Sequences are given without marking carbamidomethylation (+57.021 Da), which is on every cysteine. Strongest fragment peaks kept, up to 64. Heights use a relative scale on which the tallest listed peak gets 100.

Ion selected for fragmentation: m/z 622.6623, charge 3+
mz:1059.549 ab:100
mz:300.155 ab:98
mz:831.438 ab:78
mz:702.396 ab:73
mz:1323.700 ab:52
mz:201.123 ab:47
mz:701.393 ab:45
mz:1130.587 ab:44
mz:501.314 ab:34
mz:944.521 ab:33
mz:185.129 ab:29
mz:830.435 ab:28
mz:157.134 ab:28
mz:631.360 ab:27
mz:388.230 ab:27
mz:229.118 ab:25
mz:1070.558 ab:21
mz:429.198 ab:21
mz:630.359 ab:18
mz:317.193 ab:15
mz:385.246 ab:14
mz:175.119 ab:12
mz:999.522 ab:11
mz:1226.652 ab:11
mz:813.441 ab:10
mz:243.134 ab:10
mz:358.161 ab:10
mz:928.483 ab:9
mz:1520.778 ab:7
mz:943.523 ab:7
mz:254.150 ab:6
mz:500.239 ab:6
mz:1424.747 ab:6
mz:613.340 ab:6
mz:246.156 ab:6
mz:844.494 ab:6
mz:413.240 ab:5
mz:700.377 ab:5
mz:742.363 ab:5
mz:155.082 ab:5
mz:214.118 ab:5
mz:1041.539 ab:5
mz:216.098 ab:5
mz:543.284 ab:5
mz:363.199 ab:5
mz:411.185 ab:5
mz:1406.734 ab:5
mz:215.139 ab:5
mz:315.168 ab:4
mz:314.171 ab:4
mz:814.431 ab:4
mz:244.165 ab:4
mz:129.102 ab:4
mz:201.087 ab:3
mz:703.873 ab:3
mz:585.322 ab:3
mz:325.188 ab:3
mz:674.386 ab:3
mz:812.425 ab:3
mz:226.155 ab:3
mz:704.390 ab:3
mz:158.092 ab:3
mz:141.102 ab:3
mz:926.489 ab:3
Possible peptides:
* DIVNTPGVAADLSHISTR: 0.99
Molecular formula: C79H132N24O28; Calculated monoisotopic mass: 1864.9643 Da; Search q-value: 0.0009; Protein: Malate dehydrogenase (NEMVEDRAFT_v1g248519, A7T1J0); Residues: 62-79; Protein's organism: Nematostella vectensis; Measured neutral mass: 1864.965 Da; Stretches of unproven order: D1-I2, V3-N4, D11-L12, H14-I15, S16-T17
Explained peaks: y1-NH3 (158.09) | y1 (175.12) | a2 (201.12) | b2 (229.12) | int(PGV) (254.15) | int(ADL) (300.16) | int(VNT) (315.17) | int(PGVA) (325.19) | y3 (363.20) | b5 (543.28) | y11^2 (585.32) | y5 (613.34) | y6 (700.38) | y14-H2O^2 (703.87) | y8 (928.48) | y9 (999.52) | y10 (1070.56) | y12 (1226.65) | y13 (1323.70) | y14-H2O (1406.73) | y14 (1424.75) | y15-H2O (1520.78)

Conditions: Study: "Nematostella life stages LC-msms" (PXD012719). The sample was taken from Nematostella vectensis. Protein cleavage by trypsin. Mass spectrometer: Q Exactive. The peak lists were processed by MaxQuant, which moves fragments of known charge to their 1+ m/z.